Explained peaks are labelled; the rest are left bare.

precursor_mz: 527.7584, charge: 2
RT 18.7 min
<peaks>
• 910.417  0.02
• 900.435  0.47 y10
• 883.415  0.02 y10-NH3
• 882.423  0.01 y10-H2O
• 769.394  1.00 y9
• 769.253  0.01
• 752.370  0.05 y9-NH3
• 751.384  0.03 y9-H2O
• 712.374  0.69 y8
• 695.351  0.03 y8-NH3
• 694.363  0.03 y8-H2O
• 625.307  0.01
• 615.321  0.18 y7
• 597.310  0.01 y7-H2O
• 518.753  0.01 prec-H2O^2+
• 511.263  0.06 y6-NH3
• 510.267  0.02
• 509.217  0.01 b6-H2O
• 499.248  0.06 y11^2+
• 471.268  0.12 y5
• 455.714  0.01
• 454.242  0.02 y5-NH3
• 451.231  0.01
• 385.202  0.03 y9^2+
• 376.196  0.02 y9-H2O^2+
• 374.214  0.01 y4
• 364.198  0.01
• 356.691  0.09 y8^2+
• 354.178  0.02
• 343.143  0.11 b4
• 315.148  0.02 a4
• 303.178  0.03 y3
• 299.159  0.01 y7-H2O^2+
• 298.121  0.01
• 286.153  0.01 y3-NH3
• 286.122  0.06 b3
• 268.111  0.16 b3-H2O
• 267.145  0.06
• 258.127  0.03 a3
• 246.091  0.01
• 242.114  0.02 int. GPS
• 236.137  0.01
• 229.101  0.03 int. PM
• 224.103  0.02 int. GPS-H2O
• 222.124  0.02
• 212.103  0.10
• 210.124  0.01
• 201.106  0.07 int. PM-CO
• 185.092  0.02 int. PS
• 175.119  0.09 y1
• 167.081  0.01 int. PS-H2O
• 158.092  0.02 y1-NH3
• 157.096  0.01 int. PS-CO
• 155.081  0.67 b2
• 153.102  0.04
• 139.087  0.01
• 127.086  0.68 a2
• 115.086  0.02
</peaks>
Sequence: GPMGPSGPAGAR
Posterior probability: 99%
PTMs: none
Calculated monoisotopic mass: 1053.5026 Da
Backbone bonds with an ion: 9 of 11
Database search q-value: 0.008
Termini: one end was not made by the enzyme
Order not fixed by the main ion series: S6-G7, G10-A11

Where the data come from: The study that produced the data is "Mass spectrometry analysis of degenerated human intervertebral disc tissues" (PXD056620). Derived from Homo sapiens. Digest: trypsin. Run on Q Exactive HF, fragmented with HCD.